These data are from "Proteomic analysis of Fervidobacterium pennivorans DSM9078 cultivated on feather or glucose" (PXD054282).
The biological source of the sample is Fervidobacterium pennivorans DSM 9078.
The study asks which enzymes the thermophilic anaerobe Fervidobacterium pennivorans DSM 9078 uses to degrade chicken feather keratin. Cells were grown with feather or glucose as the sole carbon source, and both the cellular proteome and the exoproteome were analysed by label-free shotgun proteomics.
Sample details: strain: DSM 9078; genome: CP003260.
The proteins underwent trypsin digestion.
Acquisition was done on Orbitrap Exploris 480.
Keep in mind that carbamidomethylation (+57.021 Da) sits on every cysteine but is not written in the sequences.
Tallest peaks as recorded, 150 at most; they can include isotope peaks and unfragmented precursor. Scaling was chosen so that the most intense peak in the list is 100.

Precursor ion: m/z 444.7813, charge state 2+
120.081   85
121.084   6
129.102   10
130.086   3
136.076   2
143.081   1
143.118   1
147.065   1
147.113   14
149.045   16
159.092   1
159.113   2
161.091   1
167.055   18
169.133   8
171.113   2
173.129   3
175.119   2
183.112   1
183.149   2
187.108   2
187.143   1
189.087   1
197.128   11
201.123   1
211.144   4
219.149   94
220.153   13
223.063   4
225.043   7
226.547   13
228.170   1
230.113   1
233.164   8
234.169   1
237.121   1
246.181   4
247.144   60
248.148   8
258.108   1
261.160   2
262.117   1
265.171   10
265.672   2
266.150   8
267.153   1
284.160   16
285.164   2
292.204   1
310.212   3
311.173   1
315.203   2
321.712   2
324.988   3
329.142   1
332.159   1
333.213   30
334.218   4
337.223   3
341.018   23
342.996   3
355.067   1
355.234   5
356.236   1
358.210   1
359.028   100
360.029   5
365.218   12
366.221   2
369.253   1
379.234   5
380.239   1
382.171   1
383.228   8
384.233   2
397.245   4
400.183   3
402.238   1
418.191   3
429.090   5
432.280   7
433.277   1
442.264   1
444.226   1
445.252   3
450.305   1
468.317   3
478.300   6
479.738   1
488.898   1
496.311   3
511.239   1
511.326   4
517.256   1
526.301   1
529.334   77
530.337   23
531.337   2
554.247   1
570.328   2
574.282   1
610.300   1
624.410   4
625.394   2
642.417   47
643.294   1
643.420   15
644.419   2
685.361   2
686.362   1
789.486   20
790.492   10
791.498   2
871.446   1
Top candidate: VFLPVSVK
Estimated confidence: 99%
Formula: C44H73N9O10; Intensity explained: 69%; Backbone bonds with an ion: 7 of 7; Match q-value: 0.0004; Protein's organism: Fervidobacterium pennivorans; Observed mass: 887.548 Da; Order not fixed by the main ion series: none
Fragment ions: [(147.113, "y1"), (246.181, "y2"), (333.213, "y3"), (432.280, "y4"), (529.334, "y5"), (265.171, "y5++"), (642.417, "y6"), (321.712, "y6++"), (789.486, "y7"), (247.144, "b2"), (129.102, "y1-H2O"), (130.086, "y1-NH3"), (228.170, "y2-H2O"), (315.203, "y3-H2O"), (511.326, "y5-H2O"), (624.410, "y6-H2O"), (625.394, "y6-NH3"), (219.149, "a2"), (159.113, "int. VS-CO"), (169.133, "int. PV-CO"), (183.149, "int. LP-CO"), (187.108, "int. VS"), (197.128, "int. PV"), (211.144, "int. LP"), (233.164, "int. FL-CO"), (261.160, "int. FL"), (266.150, "int. PVS-H2O"), (284.160, "int. PVS"), (310.212, "int. LPV"), (358.210, "int. FLP"), (383.228, "int. PVSV"), (397.245, "int. LPVS"), (120.081, "immonium F"), (121.084, "immonium F 13C"), (220.153, "a2 13C"), (234.169, "int. FL-CO 13C"), (248.148, "b2 13C"), (265.672, "y5++ 13C"), (267.153, "int. PVS-H2O 13C"), (285.164, "int. PVS 13C"), (334.218, "y3 13C"), (384.233, "int. PVSV 13C"), (530.337, "y5 13C"), (531.337, "y5 13C2"), (643.420, "y6 13C"), (644.419, "y6 13C2"), (790.492, "y7 13C"), (791.498, "y7 13C2")]